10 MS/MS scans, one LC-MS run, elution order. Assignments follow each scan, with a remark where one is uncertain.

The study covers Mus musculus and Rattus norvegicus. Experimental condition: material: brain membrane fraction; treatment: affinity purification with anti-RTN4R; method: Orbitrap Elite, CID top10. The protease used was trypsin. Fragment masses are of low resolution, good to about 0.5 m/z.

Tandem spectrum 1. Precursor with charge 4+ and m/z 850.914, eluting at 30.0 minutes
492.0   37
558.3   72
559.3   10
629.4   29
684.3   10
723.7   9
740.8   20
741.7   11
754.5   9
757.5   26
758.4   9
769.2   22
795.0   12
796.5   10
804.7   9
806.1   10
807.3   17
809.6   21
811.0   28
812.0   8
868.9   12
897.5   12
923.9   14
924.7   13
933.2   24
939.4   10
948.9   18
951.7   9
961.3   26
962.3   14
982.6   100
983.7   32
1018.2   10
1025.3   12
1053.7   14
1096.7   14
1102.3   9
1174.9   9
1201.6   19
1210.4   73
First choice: Q[Deamidated]PQTQQQQQQQQQQQGLGQQAPQQAPSQAR
Certainty: very weak, 10%
Other possibilities: QPQTQQQQQQQQQQ[Deamidated]QGLGQQAPQQAPSQAR - very weak, 10%; QPQTQQQQ[Deamidated]QQQQQQQGLGQQAPQQAPSQAR - very weak, 5%; QPQTQQQ[Deamidated]QQQQQQQQGLGQQAPQQAPSQAR - very weak, 5%
The peaks do not settle the modification site.
Ions assigned, assuming the first: 492.0 [y9++] | 558.3 [y5] | 559.3 [y5 13C] | 629.4 [y6] | 757.5 [y7] | 758.4 [y7 13C] | 769.2 [y15++] | 933.2 [b15++] | 961.3 [y18++ or b16++] | 982.6 [y9] | 983.7 [y9 13C] | 1018.2 [b17++] | 1025.3 [y19++] | 1053.7 [y10] | 1096.7 [b9] | 1174.9 [b20++] | 1210.4 [b21++]

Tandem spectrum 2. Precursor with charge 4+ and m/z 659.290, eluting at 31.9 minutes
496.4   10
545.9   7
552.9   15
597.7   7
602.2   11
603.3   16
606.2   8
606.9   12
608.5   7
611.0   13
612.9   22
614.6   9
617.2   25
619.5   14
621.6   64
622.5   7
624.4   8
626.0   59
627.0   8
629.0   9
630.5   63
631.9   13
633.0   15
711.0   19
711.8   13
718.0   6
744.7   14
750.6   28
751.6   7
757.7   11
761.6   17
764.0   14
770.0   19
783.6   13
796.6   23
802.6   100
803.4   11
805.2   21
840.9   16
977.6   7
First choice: NDGVKES[Phospho]SESTNTTIEDEDTKVR
Certainty: weak, 40%
Other possibilities: NDGVKESS[Phospho]ESTNTTIEDEDTKVR - very weak, 30%; NDGVKESSES[Phospho]TNTTIEDEDTKVR - very weak, 10%
The peaks do not settle the modification site.
Ions assigned, assuming the first: 496.4 [y8++ or b5-H2O] | 552.9 [y9++] | 711.0 [y12++] | 718.0 [y19-H3PO4+++] | 761.6 [y13++] | 783.6 [y20+++] | 802.6 [y21+++] | 805.2 [y14++] | 840.9 [y22+++]

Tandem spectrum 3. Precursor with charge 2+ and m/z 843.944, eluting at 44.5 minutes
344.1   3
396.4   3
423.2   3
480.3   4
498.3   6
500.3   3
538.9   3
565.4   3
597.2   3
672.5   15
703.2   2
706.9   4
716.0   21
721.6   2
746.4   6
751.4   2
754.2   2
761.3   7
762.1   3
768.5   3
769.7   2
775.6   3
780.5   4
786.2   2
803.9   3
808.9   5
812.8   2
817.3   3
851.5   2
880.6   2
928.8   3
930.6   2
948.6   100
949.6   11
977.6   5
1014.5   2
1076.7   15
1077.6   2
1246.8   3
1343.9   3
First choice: [Formyl]-IDSPGLKPASQQVYR
Certainty: strong, 85%
Ions assigned: 344.1 [b3] | 423.2 [b4-H2O] | 480.3 [b5-H2O] | 498.3 [b5] | 538.9 [y9++] | 565.4 [y4] | 672.5 [y12++] | 716.0 [y13++] | 721.6 [b7-H2O] | 780.5 [y6] | 851.5 [y7] | 930.6 [y8-H2O] | 948.6 [y8] | 949.6 [y8 13C] | 977.6 [b10-NH3] | 1076.7 [y9] | 1077.6 [y9 13C] | 1246.8 [y11] | 1343.9 [y12]

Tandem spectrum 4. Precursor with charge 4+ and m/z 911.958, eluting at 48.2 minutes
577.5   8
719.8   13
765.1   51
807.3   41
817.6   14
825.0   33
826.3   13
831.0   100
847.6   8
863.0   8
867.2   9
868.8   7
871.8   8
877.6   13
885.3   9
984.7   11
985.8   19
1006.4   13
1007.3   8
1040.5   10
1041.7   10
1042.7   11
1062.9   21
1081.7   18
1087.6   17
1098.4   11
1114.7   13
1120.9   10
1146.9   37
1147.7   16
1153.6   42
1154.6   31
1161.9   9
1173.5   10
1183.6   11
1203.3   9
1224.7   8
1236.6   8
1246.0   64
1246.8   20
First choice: ANVVTSPKENIPTPALESTESSNTTIEDEDVKAR selected as M+2
Certainty: moderate, 65%
Other possibilities: ANVVTSPKENIPTPALESTESSN[Deamidated]TTIEDEDVKAR selected as M+1 - very weak, 20%
A deamidated peptide is hard to tell from a heavier isotope of the unmodified one.
Ions assigned, assuming the first: 577.5 [b11++] | 765.1 [y21+++] | 831.0 [y23+++] | 847.6 [y15++] | 863.0 [y24-NH3+++] | 868.8 [y24+++] | 1006.4 [y18++] | 1040.5 [b10] | 1062.9 [y19++] | 1098.4 [y20++] | 1146.9 [y21++] | 1153.6 [b11] | 1154.6 [b11 13C] | 1246.0 [y23++]

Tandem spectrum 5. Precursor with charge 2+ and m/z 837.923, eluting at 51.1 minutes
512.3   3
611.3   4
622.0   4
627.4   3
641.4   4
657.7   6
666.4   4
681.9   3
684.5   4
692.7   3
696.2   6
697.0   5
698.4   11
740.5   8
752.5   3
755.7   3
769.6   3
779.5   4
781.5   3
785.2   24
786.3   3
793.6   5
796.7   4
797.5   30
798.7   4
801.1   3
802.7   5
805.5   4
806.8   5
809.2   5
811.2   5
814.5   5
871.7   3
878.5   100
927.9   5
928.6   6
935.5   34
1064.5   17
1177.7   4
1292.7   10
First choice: AVLVDLE[Carbamidomethyl]PGTM[Oxidation]DSVR
Certainty: weak, 60%
Other possibilities: AVLVDLE[Carbamidomethyl]P[Oxidation]GTMDSVR - very weak, 15%
The peaks do not settle the modification site.
Ions assigned, assuming the first: 769.6 [a7] | 779.5 [b7-H2O] | 781.5 [y7] | 797.5 [b7] | 798.7 [b7 13C] | 878.5 [y8] | 1064.5 [y9] | 1177.7 [y10] | 1292.7 [y11]

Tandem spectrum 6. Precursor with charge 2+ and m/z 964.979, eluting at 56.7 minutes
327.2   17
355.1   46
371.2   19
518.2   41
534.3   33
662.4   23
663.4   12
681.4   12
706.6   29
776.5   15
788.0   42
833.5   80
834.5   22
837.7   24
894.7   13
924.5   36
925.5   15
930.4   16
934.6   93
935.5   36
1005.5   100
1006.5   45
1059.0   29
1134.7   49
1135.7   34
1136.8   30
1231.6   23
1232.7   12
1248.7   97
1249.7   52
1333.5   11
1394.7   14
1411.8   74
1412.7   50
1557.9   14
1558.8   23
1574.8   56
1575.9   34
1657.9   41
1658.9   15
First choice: [Formyl]-INVYYNEATGNKYVPR
Certainty: strong, 90%
Ions assigned: 327.2 [a3] | 355.1 [b3] | 371.2 [y3] | 518.2 [b4] | 534.3 [y4] | 662.4 [y5] | 681.4 [b5] | 706.6 [y12++] | 776.5 [y6] | 788.0 [y13++] | 833.5 [y7] | 834.5 [y7 13C] | 837.7 [y14++] | 894.7 [y15++] | 924.5 [b7] | 925.5 [b7 13C] | 934.6 [y8] | 935.5 [y8 13C] | 1005.5 [y9] | 1006.5 [y9 13C] | 1134.7 [y10] | 1135.7 [y10 13C] | 1231.6 [y11-NH3] | 1232.7 [y11-NH3 13C] | 1248.7 [y11] | 1249.7 [y11 13C] | 1394.7 [y12-NH3] | 1411.8 [y12] | 1412.7 [y12 13C] | 1558.8 [b13] | 1574.8 [y13] | 1575.9 [y13 13C] | 1657.9 [b14] | 1658.9 [b14 13C]

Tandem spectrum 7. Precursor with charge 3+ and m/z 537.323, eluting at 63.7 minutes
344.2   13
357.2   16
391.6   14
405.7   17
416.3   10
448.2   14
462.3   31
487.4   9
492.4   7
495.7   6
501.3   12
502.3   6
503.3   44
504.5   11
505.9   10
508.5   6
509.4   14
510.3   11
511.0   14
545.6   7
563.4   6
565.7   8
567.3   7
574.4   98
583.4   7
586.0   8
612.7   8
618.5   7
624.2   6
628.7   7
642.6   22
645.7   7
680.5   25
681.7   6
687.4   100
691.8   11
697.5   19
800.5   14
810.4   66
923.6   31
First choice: DLKPENLLLASK[Formyl]LK
Certainty: strong, 90%
Ions assigned: 344.2 [y6++] | 357.2 [b3] | 405.7 [b7++] | 416.3 [y3] | 462.3 [b8++] | 503.3 [y4] | 574.4 [y5] | 583.4 [b5] | 618.5 [y11-H2O++] | 687.4 [y6] | 691.8 [y12++] | 697.5 [b6] | 800.5 [y7] | 810.4 [b7] | 923.6 [b8]

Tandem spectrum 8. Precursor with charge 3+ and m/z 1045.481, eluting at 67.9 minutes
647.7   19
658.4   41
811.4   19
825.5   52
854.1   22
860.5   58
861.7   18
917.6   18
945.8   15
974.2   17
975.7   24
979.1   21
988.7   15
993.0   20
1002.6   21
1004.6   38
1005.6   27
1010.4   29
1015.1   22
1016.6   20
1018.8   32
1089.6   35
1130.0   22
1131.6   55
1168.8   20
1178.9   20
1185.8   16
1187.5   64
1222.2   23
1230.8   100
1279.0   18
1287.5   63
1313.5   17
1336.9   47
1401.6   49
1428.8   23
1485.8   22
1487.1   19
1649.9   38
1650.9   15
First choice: unknown

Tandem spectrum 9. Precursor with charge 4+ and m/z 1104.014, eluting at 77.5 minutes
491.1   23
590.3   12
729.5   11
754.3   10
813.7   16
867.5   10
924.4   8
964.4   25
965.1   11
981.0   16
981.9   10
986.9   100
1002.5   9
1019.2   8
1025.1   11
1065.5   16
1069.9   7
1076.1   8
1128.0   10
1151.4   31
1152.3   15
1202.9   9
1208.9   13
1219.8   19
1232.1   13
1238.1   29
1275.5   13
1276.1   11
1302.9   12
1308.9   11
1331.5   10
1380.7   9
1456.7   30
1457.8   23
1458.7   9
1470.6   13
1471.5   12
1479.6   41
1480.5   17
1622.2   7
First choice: [Formyl]-FWEVISDEHGIDPTGTYHGDSDLQLDRISVYYNEATGGK
Certainty: very weak, 35%
Ions assigned: 491.1 [b3] | 590.3 [b4] | 813.7 [y22+++] | 867.5 [b23+++] | 964.4 [y17++] | 986.9 [y27+++] | 1002.5 [y9] | 1025.1 [y28+++] | 1065.5 [y19++] | 1069.9 [b28-H2O+++] | 1151.4 [y21++] | 1208.9 [y33+++] | 1219.8 [y22++] | 1275.5 [y35+++] | 1456.7 [b12] | 1479.6 [y27++] | 1622.2 [y30++]

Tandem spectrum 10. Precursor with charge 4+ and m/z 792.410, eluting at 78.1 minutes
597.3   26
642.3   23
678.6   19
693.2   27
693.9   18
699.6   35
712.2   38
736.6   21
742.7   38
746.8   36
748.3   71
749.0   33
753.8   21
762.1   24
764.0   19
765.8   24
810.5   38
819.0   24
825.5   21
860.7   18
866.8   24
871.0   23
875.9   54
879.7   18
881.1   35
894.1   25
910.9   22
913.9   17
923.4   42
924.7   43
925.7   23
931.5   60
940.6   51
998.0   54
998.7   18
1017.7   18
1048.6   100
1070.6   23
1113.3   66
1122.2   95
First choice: DLKPENLLFTDENDNLEIKVIDFGFAR selected as M+1
Certainty: very strong, 99%
Ions assigned: 597.3 [y5] | 699.6 [y18+++] | 712.2 [y6] | 765.8 [b13++] | 810.5 [b7] | 819.0 [y14++ or b21+++] | 825.5 [y7] | 871.0 [b15-H2O++] | 875.9 [y15++] | 923.4 [b8] | 924.7 [y8] | 925.7 [y8 13C] | 940.6 [y16++] | 998.0 [y17++ or b26+++] | 1017.7 [y26+++] | 1048.6 [y18++] | 1070.6 [b9] | 1122.2 [y19++]